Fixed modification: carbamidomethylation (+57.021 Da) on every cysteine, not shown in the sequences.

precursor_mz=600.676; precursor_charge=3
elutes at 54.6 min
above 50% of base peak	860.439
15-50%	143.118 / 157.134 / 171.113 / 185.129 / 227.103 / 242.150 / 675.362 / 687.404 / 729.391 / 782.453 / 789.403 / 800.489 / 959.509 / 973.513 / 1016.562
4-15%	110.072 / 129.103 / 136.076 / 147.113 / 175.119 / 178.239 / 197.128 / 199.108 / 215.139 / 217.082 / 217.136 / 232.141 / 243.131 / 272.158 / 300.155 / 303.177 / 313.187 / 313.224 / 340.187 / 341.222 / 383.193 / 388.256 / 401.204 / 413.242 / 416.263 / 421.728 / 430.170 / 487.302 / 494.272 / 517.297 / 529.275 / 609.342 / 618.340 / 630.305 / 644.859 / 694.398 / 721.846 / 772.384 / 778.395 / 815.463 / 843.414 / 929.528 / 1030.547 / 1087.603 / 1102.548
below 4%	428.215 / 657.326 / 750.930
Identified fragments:
ion	m/z
y1 +R	175.119
y4 +AAV	416.263
y5 +A	487.302
y8 +PPT	782.453
y12^2+	609.342
y13^2+ +A	644.859
y14^2+ +V	694.398
y15^2+ +L	750.930
y16^2+ +E	815.463
b2 +VA	171.113
b3 +E	300.155
b4 +L	413.242
a2	143.118
a3	272.158
immonium H	110.072
Suggested sequence: VAELVAAINHPPTAAAVR 0.99
Calculated mass: 1799.0054 Da; Share of listed intensity explained: 19%; Cleavages seen: 9 of 17; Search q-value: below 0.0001; Precursor neutral mass: 1799.006 Da; Order not shown by the fragments: V1-A2, A7-H10, P11-T13, A15-V17
Looks chimeric with: LASELGIEQIK (2+, m/z 600.85): y1 147.113, b2 185.129, y3 388.256, b4 401.204, y4 517.297, y6 687.404, y7 800.489, y8 929.528, y9 1016.562, y10 1087.603

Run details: The sample originates from Moorella thermoacetica ATCC 39073. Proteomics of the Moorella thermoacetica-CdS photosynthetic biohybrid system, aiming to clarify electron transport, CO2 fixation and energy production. Sample conditions: strain: ATCC 39073. The protein sample was treated with trypsin for digestion. Precursors were fragmented using HCD; instrument: Orbitrap Fusion Lumos.